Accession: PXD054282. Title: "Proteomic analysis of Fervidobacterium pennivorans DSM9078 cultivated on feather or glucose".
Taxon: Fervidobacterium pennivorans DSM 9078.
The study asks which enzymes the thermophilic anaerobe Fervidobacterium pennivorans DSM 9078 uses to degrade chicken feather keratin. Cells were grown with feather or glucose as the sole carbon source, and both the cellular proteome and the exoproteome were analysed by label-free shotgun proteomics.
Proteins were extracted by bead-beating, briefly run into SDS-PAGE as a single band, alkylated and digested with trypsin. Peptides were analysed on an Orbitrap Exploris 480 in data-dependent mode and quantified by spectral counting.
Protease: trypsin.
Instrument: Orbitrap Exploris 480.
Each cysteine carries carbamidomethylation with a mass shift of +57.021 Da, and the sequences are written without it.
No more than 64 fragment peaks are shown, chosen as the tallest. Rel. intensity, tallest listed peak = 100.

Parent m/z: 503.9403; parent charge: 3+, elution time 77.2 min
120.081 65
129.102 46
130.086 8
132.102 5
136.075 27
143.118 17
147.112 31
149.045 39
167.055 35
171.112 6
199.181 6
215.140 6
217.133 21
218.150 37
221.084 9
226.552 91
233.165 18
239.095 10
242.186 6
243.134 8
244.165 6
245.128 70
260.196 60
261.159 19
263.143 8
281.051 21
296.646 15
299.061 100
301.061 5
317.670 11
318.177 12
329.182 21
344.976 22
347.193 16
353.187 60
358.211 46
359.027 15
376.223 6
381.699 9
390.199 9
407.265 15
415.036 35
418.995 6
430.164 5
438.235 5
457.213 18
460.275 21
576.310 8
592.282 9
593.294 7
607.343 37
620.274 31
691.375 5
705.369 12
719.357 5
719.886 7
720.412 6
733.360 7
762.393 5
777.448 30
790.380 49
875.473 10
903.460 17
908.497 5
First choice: AGGRDYLGLFLQ(+0.98)AK, probability 0.99
Modifications: deamidation on Q12; Precursor error: +0.2 ppm; Matched intensity: 38%; Bond coverage: 11 of 13; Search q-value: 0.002; Source protein: L-glutamate gamma-semialdehyde dehydrogenase (Ferpe_1995, H9UEV0); Species: Fervidobacterium pennivorans; Measured neutral mass: 1508.799 Da
Assigned peaks: imm F at 120.081; y1-H2O at 129.102; y1-NH3 at 130.086; imm Y at 136.075; y1 at 147.112; y2 at 218.150; internal GLF at 318.177; y3-H2O at 329.182; y3 at 347.193; internal FLQ(+0.98) at 390.199; b5 at 457.213; y4 at 460.275; a6 at 592.282; y5 at 607.343; b6 at 620.274; y12²⁺ at 691.375; a7 at 705.369; y13²⁺ at 719.886; b7 at 733.360; y7 at 777.448; b8 at 790.380; a9 at 875.473; b9 at 903.460